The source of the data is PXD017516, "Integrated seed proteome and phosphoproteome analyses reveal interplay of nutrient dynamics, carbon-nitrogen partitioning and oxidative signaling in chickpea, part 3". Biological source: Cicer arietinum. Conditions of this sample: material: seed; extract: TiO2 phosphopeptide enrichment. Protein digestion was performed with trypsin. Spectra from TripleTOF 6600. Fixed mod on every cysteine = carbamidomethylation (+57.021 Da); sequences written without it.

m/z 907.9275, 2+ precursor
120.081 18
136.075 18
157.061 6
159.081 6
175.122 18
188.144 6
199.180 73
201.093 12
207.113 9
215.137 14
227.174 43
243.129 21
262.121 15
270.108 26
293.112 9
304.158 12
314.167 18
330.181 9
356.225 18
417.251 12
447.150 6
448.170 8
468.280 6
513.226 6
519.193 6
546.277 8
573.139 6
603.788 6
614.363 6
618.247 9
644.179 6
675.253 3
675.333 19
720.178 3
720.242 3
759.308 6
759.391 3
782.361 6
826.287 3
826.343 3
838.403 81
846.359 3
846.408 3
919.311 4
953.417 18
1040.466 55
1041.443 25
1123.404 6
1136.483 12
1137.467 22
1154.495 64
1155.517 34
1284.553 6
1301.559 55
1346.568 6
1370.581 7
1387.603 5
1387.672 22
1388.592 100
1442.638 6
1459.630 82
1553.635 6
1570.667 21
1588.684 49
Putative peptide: ILEASFNSDYEEIER, probability 0.99
Mods: none; Chemical formula: C79H119N19O30; Monoisotopic mass: 1813.8370 Da; Error: +1.9 ppm; Cleavages seen: 12 of 14; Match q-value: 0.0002; Observed mass: 1813.840 Da; Residues whose order the peaks leave open: none
Peak labels:
y11	1388.592
y12	1459.630
y6	838.403
a2	199.180
y9	1154.495
y10	1301.559
y8	1040.466
y13	1588.684
b2	227.174
y9-NH3	1137.467
y13-H2O	1570.667
y5	675.333
F immonium	120.081
Y immonium	136.075
y1	175.122
y7	953.417
y2	304.158
y3	417.251
y9-H2O	1136.483
int(YE)	293.112
y11-H2O	1370.581
y10-NH3	1284.553